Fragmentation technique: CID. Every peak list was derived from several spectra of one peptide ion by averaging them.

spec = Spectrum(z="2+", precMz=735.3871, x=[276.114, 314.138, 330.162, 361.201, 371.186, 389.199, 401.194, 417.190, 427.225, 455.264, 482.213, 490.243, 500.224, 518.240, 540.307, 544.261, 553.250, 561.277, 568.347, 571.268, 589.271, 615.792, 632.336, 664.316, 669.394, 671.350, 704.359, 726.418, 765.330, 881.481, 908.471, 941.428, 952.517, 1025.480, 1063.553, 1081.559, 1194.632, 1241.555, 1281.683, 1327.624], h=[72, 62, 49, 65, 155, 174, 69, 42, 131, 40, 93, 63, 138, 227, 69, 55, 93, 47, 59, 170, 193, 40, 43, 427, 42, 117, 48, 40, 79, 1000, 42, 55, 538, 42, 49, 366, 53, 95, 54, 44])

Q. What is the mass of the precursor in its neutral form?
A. Take the m/z, subtract 1.00728, multiply what remains by 2, and you get 1468.760 Da.

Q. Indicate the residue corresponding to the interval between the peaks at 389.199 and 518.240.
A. A residue mass of 129.043, that of glutamate (E), matches the observed gap of 129.041.

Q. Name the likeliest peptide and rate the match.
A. TSSLEAPIMLLTGH
Probability: 0.99

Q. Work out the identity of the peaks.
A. y3 = 314.14; y4 = 427.23; y5 = 540.31; y6 = 671.35; y8 = 881.48; y9 = 952.52; y10 = 1081.56; y11 = 1194.63; y12 = 1281.68; b3 = 276.11; b4 = 389.20; b5 = 518.24; b6 = 589.27; y10-H2O = 1063.55; y12-H2O²⁺ = 632.34; b4-H2O = 371.19; b5-H2O = 500.22; b6-H2O = 571.27; a4 = 361.20; a5 = 490.24; a6 = 561.28; internal SLE = 330.16; internal SLEA = 401.19; internal SSLE = 417.19; internal PIML = 455.26; internal PIMLL = 568.35; internal PIMLLT = 669.39